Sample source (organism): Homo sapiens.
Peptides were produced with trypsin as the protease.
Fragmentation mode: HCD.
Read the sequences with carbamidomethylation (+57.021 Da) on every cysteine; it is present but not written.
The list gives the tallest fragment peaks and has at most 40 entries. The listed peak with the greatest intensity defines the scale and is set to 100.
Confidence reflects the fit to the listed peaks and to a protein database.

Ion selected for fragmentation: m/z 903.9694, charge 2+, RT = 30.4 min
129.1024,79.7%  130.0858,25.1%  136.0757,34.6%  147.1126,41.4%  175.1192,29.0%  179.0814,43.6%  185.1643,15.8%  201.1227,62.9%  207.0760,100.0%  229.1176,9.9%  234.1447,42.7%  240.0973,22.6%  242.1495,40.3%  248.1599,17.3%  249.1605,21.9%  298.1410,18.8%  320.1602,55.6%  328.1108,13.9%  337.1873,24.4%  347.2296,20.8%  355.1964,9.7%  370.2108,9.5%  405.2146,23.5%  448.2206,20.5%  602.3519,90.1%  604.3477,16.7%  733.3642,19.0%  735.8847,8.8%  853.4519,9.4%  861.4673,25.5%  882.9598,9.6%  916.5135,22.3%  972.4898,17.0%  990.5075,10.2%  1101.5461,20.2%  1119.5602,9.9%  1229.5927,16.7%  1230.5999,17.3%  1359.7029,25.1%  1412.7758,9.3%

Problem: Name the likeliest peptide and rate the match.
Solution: (carb)-YLQLQQEKEQELSK
Probability correct: 0.99

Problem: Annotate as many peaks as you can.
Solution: 129.1024 [y1-H2O+]; 130.0858 [y1-NH3+]; 136.0757 [imm(Y)]; 147.1126 [y1+]; 179.0814 [a1+]; 201.1227 [int. LS]; 207.0760 [b1+]; 234.1447 [y2+]; 242.1495 [int. LQ]; 320.1602 [b2+]; 347.2296 [y3+]; 370.2108 [int. QLQ]; 448.2206 [b3+]; 733.3642 [y6+]; 861.4673 [y7+]; 972.4898 [y8-H2O+]; 990.5075 [y8+]; 1101.5461 [y9-NH3+]; 1229.5927 [y10-NH3+]; 1230.5999 [y10-NH3+ isotope]; 1359.7029 [y11+]

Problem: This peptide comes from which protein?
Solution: Golgi integral membrane protein 4 (GOLIM4, O00461), residues 157 to 170.

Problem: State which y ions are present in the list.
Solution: y1, y2, y3, y6, y7, y8 and y11.

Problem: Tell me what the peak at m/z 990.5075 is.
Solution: m/z 990.5075, ion y8+, the last 8 residues (EKEQELSK), charge 1+.